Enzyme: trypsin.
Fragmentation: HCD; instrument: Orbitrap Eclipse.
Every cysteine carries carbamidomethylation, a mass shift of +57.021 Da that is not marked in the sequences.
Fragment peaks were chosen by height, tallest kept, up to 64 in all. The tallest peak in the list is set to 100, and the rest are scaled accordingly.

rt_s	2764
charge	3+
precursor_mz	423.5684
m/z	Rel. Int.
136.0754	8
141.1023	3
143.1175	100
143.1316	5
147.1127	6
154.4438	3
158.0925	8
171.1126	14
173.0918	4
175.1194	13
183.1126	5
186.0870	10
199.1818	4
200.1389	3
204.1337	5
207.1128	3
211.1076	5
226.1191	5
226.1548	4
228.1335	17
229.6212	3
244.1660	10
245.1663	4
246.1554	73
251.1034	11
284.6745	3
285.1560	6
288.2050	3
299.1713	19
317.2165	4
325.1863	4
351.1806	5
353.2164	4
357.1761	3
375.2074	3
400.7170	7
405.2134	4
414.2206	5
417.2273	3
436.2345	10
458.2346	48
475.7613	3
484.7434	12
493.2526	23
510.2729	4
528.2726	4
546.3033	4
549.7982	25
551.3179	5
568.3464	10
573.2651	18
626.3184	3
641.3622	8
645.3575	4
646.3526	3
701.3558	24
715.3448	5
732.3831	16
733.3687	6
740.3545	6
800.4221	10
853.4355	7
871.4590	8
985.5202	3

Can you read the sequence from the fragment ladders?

Converting the precursor at m/z 423.5684 (3+) to neutral mass gives 1267.683 Da.

y series | from C-terminus | start H2O + H+ (19.018):
y1 175.1194: +156.1016 = R
y2 246.1554: +71.0360 = A
y4 458.2346: +212.0792 = maybe D + P; order not shown
y5 573.2651: +115.0305 = D
y6 701.3558: +128.0907 = K
y7 800.4221: +99.0663 = V
y8 871.4590: +71.0369 = A
y9 985.5202: +114.0612 = N
Remainder from the last y ion to MH+: 283.17 = a gap that this step does not resolve

Start at 1.007 (a proton) and follow the b series from the N-terminus:
b2 171.1126: +170.1053 = maybe A + V, or G + L/I; order not shown
b(n) 568.3464: +397.2338 = a gap that this step does not resolve

b 171.1126 plus y 985.5202 differs from the neutral mass plus two protons by 113.07 = L/I

So far the sequence reads [170.1053 Da]LNAVKD[212.0792 Da]AR, with masses in place of the unread parts. Any L could be I.

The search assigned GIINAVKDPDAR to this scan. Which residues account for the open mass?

The gap of 170.1053 is GI, calculated 170.106.
The gap of 212.0792 is PD, calculated 212.080.
Total: 1267.688 Da calculated, 1267.683 Da from the precursor.

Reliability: 99%
Labelled peaks: a(2) at 143.12, y(1)-NH3 at 158.09, b(2) at 171.11, y(1) at 175.12, internal NA at 186.09, internal IN-CO at 200.14, internal IN at 228.13, y(4)++ at 229.62, y(2) at 246.16, internal NAV at 285.16, internal INA at 299.17, y(6)++ at 351.18, y(7)++ at 400.72, y(8)++ at 436.23, y(4) at 458.23, y(9)-NH3++ at 484.74, y(9)++ at 493.25, y(10)++ at 549.80, b(6)-NH3 at 551.32, b(6) at 568.35, y(5) at 573.27, y(6) at 701.36, y(7) at 800.42, y(8) at 871.46, y(9) at 985.52